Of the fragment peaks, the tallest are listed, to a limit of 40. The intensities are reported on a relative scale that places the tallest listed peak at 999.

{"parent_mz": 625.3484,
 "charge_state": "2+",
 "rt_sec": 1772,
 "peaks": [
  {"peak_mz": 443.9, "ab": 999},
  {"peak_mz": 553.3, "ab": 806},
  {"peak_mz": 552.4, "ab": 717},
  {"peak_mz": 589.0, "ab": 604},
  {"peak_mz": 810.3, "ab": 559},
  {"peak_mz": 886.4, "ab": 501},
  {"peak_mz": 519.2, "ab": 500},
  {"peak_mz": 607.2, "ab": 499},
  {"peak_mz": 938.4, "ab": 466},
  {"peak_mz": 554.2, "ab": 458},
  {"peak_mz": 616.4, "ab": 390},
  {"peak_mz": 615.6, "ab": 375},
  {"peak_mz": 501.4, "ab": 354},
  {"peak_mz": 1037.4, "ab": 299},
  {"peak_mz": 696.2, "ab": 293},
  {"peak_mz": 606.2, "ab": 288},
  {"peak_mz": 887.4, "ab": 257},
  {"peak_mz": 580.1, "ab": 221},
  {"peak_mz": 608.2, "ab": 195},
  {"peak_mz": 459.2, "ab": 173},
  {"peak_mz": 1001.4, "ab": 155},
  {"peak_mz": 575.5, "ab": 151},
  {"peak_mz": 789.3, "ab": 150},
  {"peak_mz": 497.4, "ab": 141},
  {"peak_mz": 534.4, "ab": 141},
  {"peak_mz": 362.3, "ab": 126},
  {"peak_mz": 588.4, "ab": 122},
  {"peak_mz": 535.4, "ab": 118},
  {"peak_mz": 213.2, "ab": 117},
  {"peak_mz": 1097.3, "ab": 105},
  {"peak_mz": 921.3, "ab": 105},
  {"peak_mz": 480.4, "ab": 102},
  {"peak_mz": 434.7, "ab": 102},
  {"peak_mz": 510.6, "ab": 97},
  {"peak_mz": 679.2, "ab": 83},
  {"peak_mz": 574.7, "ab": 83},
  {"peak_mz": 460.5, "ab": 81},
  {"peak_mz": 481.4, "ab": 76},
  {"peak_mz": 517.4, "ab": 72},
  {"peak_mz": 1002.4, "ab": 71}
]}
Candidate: VLVQNAAGSQEK[Label:13C(6)] - 0.99
Mods: a heavy SILAC label on K12
Elemental formula: C46[13C]6H90N16O19
Bonds covered: 5 of 11
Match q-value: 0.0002
Protein: Talin-1 (Tln1, P26039)
Protein positions: 2032-2043
Precursor neutral mass: 1248.682 Da
Stretches of unproven order: V1-L2, A6-E11
Explained peaks: y(8) 810.3, y(10)++ 519.2, b(6)-H2O or y(6)-H2O 607.2, y(9) 938.4, prec-H2O++ 616.4, y(10) 1037.4, y(7) 696.2, b(2) 213.2, b(11) 1097.3, y(9)-NH3 921.3, y(7)-NH3 or b(7)-NH3 679.2

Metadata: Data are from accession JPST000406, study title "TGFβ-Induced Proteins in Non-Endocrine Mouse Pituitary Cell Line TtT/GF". In terms of species, the sample is from Mus musculus. Experimental condition: strain: TtT/GF; material: cultured cells; silac mix: vehicle (light) and SB431542 TGFβ receptor I inhibitor (heavy); fraction: fraction 12. Digestion: trypsin. The data come from LTQ Orbitrap. Expect fragment mass errors of up to 0.5 m/z.